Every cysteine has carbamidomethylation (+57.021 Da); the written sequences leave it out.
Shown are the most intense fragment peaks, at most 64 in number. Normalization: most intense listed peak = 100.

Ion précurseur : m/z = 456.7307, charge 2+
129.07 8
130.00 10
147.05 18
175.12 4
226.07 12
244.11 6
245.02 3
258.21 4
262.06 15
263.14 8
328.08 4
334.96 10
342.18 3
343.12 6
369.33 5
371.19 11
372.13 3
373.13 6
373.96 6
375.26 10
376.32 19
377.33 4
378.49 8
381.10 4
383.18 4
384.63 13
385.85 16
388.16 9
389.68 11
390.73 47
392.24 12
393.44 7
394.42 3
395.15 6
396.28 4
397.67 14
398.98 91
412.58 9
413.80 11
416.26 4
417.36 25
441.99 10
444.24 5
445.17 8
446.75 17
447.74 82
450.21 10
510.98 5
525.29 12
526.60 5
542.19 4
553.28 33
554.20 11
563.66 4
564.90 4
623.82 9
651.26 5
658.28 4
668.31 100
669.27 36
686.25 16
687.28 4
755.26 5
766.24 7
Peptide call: RTLS[+79.9663]IDK (moderate); alternatively RTIS[+79.9663]LDK (very weak)
Observed mass: 911.447 Da
Ions assigned, assuming the first: 147.05: y1; 262.06: y2; 375.26: y3; 542.19: y4; 258.21: b2; 371.19: b3; 651.26: b5; 766.24: b6; 130.00: y1-NH3; 244.11: y2-H2O; 444.24: y4-H3PO4; 658.28: y6-H3PO4; 553.28: b5-H3PO4; 668.31: b6-H3PO4; 343.12: a3; 447.74: prec-H2O²⁺; 372.13: b3 iso1; 554.20: b5-H3PO4 iso1; 669.27: b6-H3PO4 iso1

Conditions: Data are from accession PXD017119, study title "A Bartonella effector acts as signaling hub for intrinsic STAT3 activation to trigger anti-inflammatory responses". The sample was taken from Mus musculus. Sample conditions: strain: JAWS II; extract: TiO2 phosphopeptide enrichment. Source instrument: LTQ Orbitrap Elite. Expect fragment mass errors of up to 0.5 m/z.